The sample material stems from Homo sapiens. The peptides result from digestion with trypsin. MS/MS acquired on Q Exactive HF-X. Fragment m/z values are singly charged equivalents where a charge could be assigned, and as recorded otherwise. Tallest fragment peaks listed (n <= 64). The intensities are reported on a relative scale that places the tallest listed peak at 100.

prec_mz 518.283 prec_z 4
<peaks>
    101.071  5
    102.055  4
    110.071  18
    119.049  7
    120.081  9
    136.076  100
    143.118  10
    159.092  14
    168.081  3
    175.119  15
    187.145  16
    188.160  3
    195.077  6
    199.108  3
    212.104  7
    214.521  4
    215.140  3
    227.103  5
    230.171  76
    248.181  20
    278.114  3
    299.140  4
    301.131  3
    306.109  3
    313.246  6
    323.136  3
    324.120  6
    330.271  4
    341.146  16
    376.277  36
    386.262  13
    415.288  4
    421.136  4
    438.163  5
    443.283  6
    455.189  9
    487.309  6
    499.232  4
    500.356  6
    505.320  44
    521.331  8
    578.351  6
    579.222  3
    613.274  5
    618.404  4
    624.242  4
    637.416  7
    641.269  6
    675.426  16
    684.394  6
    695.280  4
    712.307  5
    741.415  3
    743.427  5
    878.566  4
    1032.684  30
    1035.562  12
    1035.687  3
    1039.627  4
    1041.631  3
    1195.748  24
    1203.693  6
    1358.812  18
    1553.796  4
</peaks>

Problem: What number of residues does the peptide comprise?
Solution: 13 residues in total.

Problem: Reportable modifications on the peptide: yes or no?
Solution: Yes. Present: a TMT 6/10/11-plex tag on K9 and a TMT 6/10/11-plex tag on K13.

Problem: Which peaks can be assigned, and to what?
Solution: 102.06 -> imm(E), 136.08 -> imm(Y), 159.09 -> imm(W), 195.08 -> b2-NH3, 199.11 -> internal-PE-CO, 212.10 -> b2, 227.10 -> internal-PE, 230.17 -> cleaved tag, 301.13 -> internal-NW, 323.14 -> b3-H2O, 324.12 -> b3-NH3, 341.15 -> b3, 376.28 -> y1, 415.29 -> internal-K[TMT6plex]G, 438.16 -> b4-NH3, 455.19 -> b4, 487.31 -> y2-H2O, 505.32 -> y2, 521.33 -> internal-YK[TMT6plex], 578.35 -> internal-YK[TMT6plex]G, 613.27 -> a5, 618.40 -> y3, 624.24 -> b5-NH3, 641.27 -> b5, 675.43 -> y4, 684.39 -> internal-YYK[TMT6plex], 695.28 -> b6-NH3, 712.31 -> b6, 741.42 -> internal-YYK[TMT6plex]G, 1032.68 -> y5, 1035.56 -> parent²⁺, 1195.75 -> y6, 1358.81 -> y7

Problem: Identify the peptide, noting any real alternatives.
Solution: NPENWAYYK[TMT6plex]GLEK[TMT6plex]
Confidence in the match: 0.99

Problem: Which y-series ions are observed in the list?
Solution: y1, y2, y3, y4, y5, y6 and y7.